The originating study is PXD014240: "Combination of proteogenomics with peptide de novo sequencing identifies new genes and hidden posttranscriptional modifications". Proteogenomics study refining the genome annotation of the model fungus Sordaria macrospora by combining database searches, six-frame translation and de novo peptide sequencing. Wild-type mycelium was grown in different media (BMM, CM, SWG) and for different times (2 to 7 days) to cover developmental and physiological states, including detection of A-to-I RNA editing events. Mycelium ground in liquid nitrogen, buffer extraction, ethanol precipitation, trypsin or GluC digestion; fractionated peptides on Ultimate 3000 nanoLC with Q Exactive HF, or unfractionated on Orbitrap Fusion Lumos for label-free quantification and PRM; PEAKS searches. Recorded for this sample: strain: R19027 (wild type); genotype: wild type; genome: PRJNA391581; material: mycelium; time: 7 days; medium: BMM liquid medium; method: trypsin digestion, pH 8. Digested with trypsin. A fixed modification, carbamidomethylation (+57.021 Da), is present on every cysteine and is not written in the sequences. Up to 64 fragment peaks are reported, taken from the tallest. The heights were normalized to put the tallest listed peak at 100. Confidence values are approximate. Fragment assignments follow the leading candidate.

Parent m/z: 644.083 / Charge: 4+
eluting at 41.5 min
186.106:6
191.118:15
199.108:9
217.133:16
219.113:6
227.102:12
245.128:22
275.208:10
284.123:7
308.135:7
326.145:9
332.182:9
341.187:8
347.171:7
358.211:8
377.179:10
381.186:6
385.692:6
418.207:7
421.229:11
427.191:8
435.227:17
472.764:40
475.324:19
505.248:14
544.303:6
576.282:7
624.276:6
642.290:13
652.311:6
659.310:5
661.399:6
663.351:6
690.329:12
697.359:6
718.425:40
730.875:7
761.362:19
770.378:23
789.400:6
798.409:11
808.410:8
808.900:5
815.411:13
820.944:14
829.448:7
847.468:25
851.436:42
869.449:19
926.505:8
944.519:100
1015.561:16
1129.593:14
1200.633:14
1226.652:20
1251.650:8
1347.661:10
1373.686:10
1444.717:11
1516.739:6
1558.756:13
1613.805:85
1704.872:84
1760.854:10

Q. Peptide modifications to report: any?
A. Yes, the peptide bears oxidation on M12.

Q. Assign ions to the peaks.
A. 944.519 is y_8; 1704.872 is y_15; 851.436 is b_8-18; 718.425 is y_6; 472.764 is y_8(2+); 847.468 is y_7; 770.378 is b_7; 245.128 is internal-PF; 1226.652 is b_11; 869.449 is b_8; 475.324 is y_4; 435.227 is b_8(2+); 217.133 is internal-PF-28; 1015.561 is y_9; 1129.593 is y_10; 505.248 is internal-PFIM[Oxidation]; 1200.633 is y_11; 642.290 is b_6; 815.411 is b_15(2+); 1558.756 is b_14; 227.102 is internal-PE; 690.329 is internal-PFIM[Oxidation]AN; 1444.717 is b_13; 1347.661 is y_12; 1373.686 is b_12; 377.179 is b_7-17(2+); 275.208 is y_2; 326.145 is b_3; 199.108 is internal-PE-28; 427.191 is b_4; 358.211 is internal-PFI; 926.505 is y_8-18; 576.282 is b_16(3+); 829.448 is y_7-18; 308.135 is b_3-18; 730.875 is y_13(2+); 284.123 is internal-PEG; 385.692 is b_7(2+); 661.399 is y_5; 624.276 is b_6-18

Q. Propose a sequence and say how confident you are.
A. TSHTTNKVPFIM[Oxidation]ANAPEGWSLKK, probability 0.99